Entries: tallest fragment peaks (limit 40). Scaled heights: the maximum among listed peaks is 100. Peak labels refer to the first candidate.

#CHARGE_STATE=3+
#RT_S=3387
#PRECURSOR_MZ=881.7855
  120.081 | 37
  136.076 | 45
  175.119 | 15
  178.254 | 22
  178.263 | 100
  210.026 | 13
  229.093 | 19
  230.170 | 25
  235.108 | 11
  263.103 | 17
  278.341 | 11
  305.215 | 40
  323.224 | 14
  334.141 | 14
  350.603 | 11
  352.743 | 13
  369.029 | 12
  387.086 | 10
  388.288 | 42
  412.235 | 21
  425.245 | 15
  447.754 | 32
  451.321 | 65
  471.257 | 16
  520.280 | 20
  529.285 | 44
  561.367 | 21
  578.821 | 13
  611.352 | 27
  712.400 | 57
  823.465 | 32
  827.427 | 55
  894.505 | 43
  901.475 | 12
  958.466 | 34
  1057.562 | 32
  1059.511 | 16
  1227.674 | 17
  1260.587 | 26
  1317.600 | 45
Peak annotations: 120.081 imm(F), 136.076 imm(Y), 235.108 internal AY, 263.103 internal FD, 305.215 tag ion, 334.141 internal AFD, 412.235 b5 2+, 447.754 b6 2+, 451.321 y1, 520.280 b7-H2O 2+, 529.285 b7 2+, 561.367 b3, 578.821 b8 2+, 611.352 y2, 712.400 y3, 823.465 b5, 827.427 y4, 894.505 b6, 958.466 y5, 1057.562 b7, 1059.511 y6, 1227.674 b9, 1260.587 y9, 1317.600 y10
Candidate peptides:
1. K[TMTpro]GAFDAYVAVGGGSTMDTC[Carbamidomethyl]K[TMTpro] (65%)
2. [TMTpro]-KGAFDAYVAVGGGSTMDTC[Carbamidomethyl]K[TMTpro] (35%)
Same sequence; the site is what is uncertain.

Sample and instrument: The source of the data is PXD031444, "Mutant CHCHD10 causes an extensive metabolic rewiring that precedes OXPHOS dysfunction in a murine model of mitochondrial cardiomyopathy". The sample under study is from Mus musculus. The study asks how mutant CHCHD10 drives metabolic rewiring and the mitochondrial integrated stress response in the heart before bioenergetic failure. Heart tissue from CHCHD10 knock-in mutant mice and wild-type controls was profiled by proteomics. The sample: material: heart. The enzyme used for digestion was trypsin. Mass spectrometer Orbitrap Fusion Lumos, fragmentation HCD.